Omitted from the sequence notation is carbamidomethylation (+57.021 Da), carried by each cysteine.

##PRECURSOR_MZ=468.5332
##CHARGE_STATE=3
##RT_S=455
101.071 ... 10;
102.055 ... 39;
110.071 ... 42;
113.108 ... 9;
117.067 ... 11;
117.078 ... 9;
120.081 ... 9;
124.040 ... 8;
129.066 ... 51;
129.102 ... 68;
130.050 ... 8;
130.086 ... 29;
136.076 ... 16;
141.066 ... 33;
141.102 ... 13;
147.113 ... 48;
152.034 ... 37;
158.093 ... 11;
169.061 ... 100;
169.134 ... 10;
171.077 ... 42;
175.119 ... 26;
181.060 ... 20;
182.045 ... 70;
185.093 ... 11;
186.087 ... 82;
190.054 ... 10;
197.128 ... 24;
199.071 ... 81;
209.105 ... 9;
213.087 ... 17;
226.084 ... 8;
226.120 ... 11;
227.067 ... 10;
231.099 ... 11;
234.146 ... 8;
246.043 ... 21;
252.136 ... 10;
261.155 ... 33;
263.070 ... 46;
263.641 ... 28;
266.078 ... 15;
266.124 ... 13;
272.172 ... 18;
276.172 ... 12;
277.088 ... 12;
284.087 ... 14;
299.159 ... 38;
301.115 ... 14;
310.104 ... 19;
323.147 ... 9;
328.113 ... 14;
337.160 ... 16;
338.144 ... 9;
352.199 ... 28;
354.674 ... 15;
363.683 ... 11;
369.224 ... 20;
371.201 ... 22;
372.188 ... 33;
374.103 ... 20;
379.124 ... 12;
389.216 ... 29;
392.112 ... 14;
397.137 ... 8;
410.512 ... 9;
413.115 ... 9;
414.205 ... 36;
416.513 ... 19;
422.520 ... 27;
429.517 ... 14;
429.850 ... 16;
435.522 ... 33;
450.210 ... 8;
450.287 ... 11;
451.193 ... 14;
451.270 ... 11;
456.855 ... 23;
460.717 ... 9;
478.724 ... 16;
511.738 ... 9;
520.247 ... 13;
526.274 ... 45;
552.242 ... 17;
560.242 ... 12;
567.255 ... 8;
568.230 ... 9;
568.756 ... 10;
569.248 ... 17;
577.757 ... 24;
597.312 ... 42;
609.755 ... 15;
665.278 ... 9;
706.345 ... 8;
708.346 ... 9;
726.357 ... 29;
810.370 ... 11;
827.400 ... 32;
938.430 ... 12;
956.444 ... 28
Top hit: GQDM[Oxidation]ETEAHQNK (99%)
Modifications: oxidation on M4; Matched intensity: 49%; Backbone bonds with an ion: 10 of 11; Neutral mass: 1402.578 Da
Peaks accounted for: 147.11 [y1+ +K], 261.16 [y2+ +N], 389.22 [y3+ +Q], 526.27 [y4+ +H], 263.64 [y4++], 597.31 [y5+ +A], 299.16 [y5++], 726.36 [y6+ +E], 363.68 [y6++], 827.40 [y7+ +T], 414.21 [y7++], 956.44 [y8+ +E], 478.72 [y8++], 552.24 [y9++ +M[Oxidation]], 609.76 [y10++ +D], 186.09 [b2+ +GQ], 301.12 [b3+ +D], 129.10 [y1-H2O+], 130.09 [y1-NH3+], 371.20 [y3-H2O+], 372.19 [y3-NH3+], 708.35 [y6-H2O+], 354.67 [y6-H2O++], 810.37 [y7-NH3+], 938.43 [y8-H2O+], 520.25 [y9-CH4SO++], 577.76 [y10-CH4SO++], 665.28 [y11-NH3++], 169.06 [b2-NH3+], 284.09 [b3-NH3+], 158.09 [a2+], 337.16 [int AHQ], 338.14 [int EAH], 374.10 [int DM[Oxidation]E-H2O], 392.11 [int DM[Oxidation]E], 101.07 [imm. Q], 102.06 [imm. E], 110.07 [imm. H]

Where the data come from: Organisms in this study: Homo sapiens and Mus musculus. Recorded for this sample: material: pancreatic islets. Proteins were cut into peptides with trypsin. Instrument: Q Exactive, HCD.